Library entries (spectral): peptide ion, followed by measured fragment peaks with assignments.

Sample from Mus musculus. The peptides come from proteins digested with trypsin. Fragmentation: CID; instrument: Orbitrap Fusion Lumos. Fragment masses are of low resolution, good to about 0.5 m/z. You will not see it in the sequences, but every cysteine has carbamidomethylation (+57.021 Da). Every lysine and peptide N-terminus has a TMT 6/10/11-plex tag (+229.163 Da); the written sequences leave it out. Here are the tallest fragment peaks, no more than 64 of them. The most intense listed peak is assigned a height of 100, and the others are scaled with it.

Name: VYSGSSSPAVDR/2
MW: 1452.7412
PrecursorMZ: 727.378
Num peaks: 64
230.10 25
301.24 19 a1+
329.23 36 b1+
345.20 8
376.24 8
447.25 6
464.35 7 a2+
492.26 20 b2+
534.31 7
540.25 7 y5-NH3+
546.30 13
557.23 12 y5+
560.26 15
579.32 15 b3+
621.34 8
636.33 9 b4+
644.32 8 y6+
645.40 11
673.40 18
681.91 6
694.36 18
695.38 17
703.36 8
704.40 5
705.55 16
706.51 6
709.36 32
710.22 5
712.44 20
714.72 9
718.51 52 precursor-H2O++
719.52 7
781.40 27
782.31 7
810.37 11 b6+
818.28 9 y8+
833.37 7
875.35 24 y9+
879.41 15 b7-H2O+
894.42 10
897.40 32 b7+
898.42 7 b7+ isotope
908.44 6
962.38 43 y10+
963.38 8 y10+ isotope
1008.45 9
1065.48 17 b9+
1078.41 8
1109.53 13
1125.43 100 y11+
1126.41 19 y11+ isotope
1164.56 11 b10+
1224.55 28
1225.52 7
1278.51 6
1279.57 72 b11+
1280.54 14 b11+ isotope
1281.59 6
1295.56 39
1296.56 52
1297.55 30
1298.57 33
1299.55 36
1300.55 6
Probability: 99%

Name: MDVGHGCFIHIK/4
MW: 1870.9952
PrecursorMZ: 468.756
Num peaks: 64
230.15 9
248.15 5
313.78 21 y3++
337.17 6
354.22 20
371.37 20
373.22 11
376.26 57 y1+
377.19 10 y1+ isotope
385.30 16 b5++
414.37 100
421.69 8
426.58 6
429.27 5
433.28 34 y9+++
434.10 6
435.22 8
441.02 6
442.22 9
451.16 17
452.61 39
454.77 16
456.16 6
458.30 16 b2-H2O+
460.38 29
461.99 23
476.18 50 b2+
477.13 15 b2+ isotope
478.19 6
489.32 44 y2+
490.28 16 y2+ isotope
493.79 9 b7++
499.51 6
505.26 5
506.00 8
521.89 6
523.77 22 y6++
537.08 5
542.97 7
550.85 5
552.51 76 y7++
553.49 12
559.24 17
567.39 35 b8++
568.22 5
571.37 5
572.45 6
573.37 6
609.96 16
615.07 6
620.93 9 y8++
624.01 41 b9++
624.94 15
626.31 9 y3+
627.37 5
628.29 6
632.32 19 b4+
633.28 8 b4+ isotope
649.47 5 y9++
652.34 8
678.54 5
692.53 17 b10++
693.34 5
757.40 5
Probability: 99%

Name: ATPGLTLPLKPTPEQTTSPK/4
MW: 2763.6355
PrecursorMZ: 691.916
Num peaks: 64
376.49 15
433.29 27
434.26 5
442.35 14 b7++
473.31 65 y2+
474.28 12 y2+ isotope
484.52 6
558.85 8 y8++
560.37 27 y3+
561.37 5 y3+ isotope
568.34 8
622.03 8
622.86 4
626.79 5
628.16 28 y13+++
649.28 6
654.12 6
656.10 4
658.03 18 y10++
658.99 5
660.04 14
661.41 10 y4+
664.58 7
665.76 5
668.73 5
669.55 6 b5+
670.59 7
674.21 9
675.39 5
676.56 16
677.36 6
678.85 8
683.22 68
702.27 6
719.31 4
720.73 4
723.65 6
724.51 5
726.10 100 b10++
727.01 16
729.99 36
735.90 8
737.20 4
752.72 23
753.38 10
755.43 5
759.01 77
764.78 6
765.46 6
770.39 8 b6+
824.37 7
825.34 25 b12++
842.32 5
883.44 13 b7+
884.44 7 b7+ isotope
932.73 10 y13-H2O++
933.59 5
938.22 4 b14++
941.66 41 y13++
942.42 8
1002.16 7 b15++
1147.05 7
1314.59 4 y10+
1315.66 5
Probability: 99%

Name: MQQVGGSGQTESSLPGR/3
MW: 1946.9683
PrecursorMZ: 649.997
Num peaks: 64
329.13 65 y3+
330.12 14
376.17 5
415.75 5
430.25 10
442.26 17 y4+
443.24 5 y4+ isotope
479.37 5
507.33 5
529.47 11 y5+
530.26 5
533.64 5
560.17 5
572.29 8
584.45 5
586.27 8
593.58 13
596.85 5
602.49 21 b10++
603.56 5
604.38 5
607.32 8
614.57 10
616.41 17 y6+
617.39 19 b3+
618.38 27
622.02 16
623.85 8
628.31 5
629.17 20
630.19 6
632.31 23
633.16 10
634.38 11
635.62 13
638.45 54
639.54 6
641.52 18
642.43 6
658.35 15
667.08 12 b11++
667.90 5
697.25 6
701.56 10 b12-H2O++
710.59 18 b12++
711.37 5
716.31 10 b4+
717.45 7
727.39 6 y7-H2O+
736.05 23
736.93 8
745.08 27
745.99 13
754.44 7
771.09 9
773.28 5
792.87 13
801.67 100 b14-H2O++
802.37 26
810.34 8 b14++
810.96 19
846.33 5 y8+
847.45 6
870.37 6
Probability: 99%

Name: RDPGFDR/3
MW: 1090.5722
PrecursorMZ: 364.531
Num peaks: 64
158.12 2
172.44 2
175.10 10 y1+
193.66 7
215.24 36
230.12 4
251.19 100 b2++
275.12 3
277.34 2
279.92 1
290.17 2
291.13 2
295.96 2
301.24 2
314.86 1
316.19 3
318.53 5
327.85 5
332.61 3
336.13 1
337.60 1
342.54 2
343.38 2
344.38 3
346.21 1
347.40 3
349.31 2
350.54 5
353.00 8
353.61 4 y6++
354.86 1
355.74 7
357.50 1
358.57 7
376.24 6
386.30 2
401.07 3
401.97 3
404.18 2
410.59 2
417.28 1
422.57 3
423.27 2
431.70 1
433.26 2
434.04 2
437.17 5 y3+
458.49 1
459.37 39 b6++
460.34 1
467.49 5
468.34 16
475.26 2
477.15 3
484.22 8
485.26 2
491.19 6
494.16 3 y4+
501.25 1
573.27 1
591.25 34 y5+
592.23 11 y5+ isotope
631.34 2
638.29 1
Probability: 99%

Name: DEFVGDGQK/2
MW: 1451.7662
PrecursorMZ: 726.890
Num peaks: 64
230.17 9
345.15 23 b1+
376.15 10 y1+
446.18 7 a2+
474.17 17 b2+
475.14 11
512.33 18
561.26 93 y3+
562.33 55
579.63 10
602.31 7
612.46 7
615.22 7
621.29 22 b3+
622.33 21
637.40 9
649.50 19
677.43 10
681.12 21
691.43 11
692.41 13
693.31 8
695.63 23
696.52 14
698.68 8
702.19 17
704.46 10
705.34 8
706.62 16
708.02 8
709.41 18
713.52 9
714.61 9
718.46 49
720.35 11 b4+
734.52 15
735.32 8
752.76 20
753.84 9
767.82 29
778.10 7
796.53 9
801.47 11
816.79 15
832.25 17
833.35 8
842.39 17
843.45 10
867.72 12
892.38 53 b6+
893.39 100
894.40 8
926.56 8
943.49 8
979.51 8 y7+
980.47 13
1078.38 11
1109.55 16
1279.66 8
1295.65 15
1296.61 26
1297.62 14
1298.56 17
1299.73 12
Probability: 95%